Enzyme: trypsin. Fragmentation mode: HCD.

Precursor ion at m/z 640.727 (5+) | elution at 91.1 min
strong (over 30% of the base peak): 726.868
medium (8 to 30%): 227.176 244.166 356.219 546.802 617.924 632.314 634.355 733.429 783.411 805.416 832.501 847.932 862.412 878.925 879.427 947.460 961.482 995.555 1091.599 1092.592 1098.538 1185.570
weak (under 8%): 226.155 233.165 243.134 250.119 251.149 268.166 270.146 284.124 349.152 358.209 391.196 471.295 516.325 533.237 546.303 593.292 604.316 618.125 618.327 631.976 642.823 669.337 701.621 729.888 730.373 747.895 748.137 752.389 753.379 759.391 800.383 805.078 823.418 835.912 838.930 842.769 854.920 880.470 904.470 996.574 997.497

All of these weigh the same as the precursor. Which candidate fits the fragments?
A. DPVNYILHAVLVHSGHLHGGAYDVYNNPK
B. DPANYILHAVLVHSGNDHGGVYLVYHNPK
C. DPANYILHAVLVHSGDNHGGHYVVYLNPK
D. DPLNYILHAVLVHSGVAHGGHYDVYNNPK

C. The b and y ions that match come to 2 for A, 11 for B, 15 for C and 2 for D.

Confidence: 0.99
Peak assignments: 226.155 = y2-H2O, 244.166 = y2, 284.124 = b3, 349.152 = int(ANY), 358.209 = y3, 391.196 = int(NYI), 471.295 = y4, 631.976 = y17+++, 632.314 = y17+++ M+1, 634.355 = y5, 733.429 = y6, 759.391 = y21+++, 805.078 = y22+++, 805.416 = y22+++ M+1, 832.501 = y7, 842.769 = y23+++, 878.925 = y16++, 879.427 = y16++ M+1, 880.470 = y24+++, 947.460 = y17++, 995.555 = y8, 997.497 = b19-NH3++